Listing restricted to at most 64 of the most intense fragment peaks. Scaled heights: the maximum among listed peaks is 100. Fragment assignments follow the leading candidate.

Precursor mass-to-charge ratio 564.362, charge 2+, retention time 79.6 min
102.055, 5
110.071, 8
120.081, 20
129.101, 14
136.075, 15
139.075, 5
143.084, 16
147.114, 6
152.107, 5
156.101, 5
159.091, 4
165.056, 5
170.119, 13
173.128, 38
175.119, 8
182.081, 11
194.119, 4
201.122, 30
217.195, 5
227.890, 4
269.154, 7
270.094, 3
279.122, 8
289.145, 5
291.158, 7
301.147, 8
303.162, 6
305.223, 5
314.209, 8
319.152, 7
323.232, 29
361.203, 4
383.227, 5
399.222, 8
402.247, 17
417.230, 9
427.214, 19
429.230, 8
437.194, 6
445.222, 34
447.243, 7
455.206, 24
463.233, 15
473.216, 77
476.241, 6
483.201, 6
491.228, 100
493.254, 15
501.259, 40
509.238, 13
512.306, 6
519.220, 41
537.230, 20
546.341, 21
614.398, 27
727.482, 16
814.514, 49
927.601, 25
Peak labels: [(175.119, "y1 +R"), (402.247, "y4 +GVA"), (614.398, "y6 +LV"), (727.482, "y7 +L"), (814.514, "y8 +S"), (927.601, "y9 +L"), (201.122, "b2 +SL"), (314.209, "b3 +L"), (383.227, "b4-H2O"), (173.128, "a2")]
Best candidate: SLLSLLVGVAR (prob. 0.99)
Modifications: none; Formula: C51H94N14O14; Calculated mass: 1126.7074 Da; Explained intensity: 24%; Cleavages seen: 6 of 10; Stretches of unproven order: S1-L2, L6-V7, G8-A10

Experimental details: Protein cleavage by trypsin.